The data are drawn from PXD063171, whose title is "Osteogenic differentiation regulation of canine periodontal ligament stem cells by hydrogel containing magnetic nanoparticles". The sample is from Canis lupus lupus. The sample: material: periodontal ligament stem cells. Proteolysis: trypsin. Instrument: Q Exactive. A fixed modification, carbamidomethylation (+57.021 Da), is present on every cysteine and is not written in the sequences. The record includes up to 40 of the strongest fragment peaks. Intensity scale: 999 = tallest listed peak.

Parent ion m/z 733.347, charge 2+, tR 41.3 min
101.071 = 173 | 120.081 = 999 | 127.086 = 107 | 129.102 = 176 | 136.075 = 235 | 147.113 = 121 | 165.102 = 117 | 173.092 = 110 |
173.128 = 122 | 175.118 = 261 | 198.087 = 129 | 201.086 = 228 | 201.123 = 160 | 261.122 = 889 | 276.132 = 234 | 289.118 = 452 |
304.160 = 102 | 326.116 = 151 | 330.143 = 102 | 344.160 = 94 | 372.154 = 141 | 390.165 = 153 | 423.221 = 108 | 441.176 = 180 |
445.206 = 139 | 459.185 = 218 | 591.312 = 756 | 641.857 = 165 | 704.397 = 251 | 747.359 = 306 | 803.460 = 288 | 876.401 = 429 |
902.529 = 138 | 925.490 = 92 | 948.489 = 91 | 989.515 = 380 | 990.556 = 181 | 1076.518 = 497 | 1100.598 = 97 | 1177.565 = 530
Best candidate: [Delta:H(2)C(2)]-DFTSLENTVEER
ID confidence: 75%
Precursor neutral mass: 1464.679 Da
Labelled peaks: 120.081 (imm. F), 173.128 (internal-SL-CO), 175.118 (y1), 201.123 (internal-SL), 261.122 (a2), 289.118 (b2), 304.160 (y2), 372.154 (b3-H2O), 390.165 (b3), 459.185 (b4-H2O), 747.359 (y6), 876.401 (y7), 1076.518 (y9), 1177.565 (y10)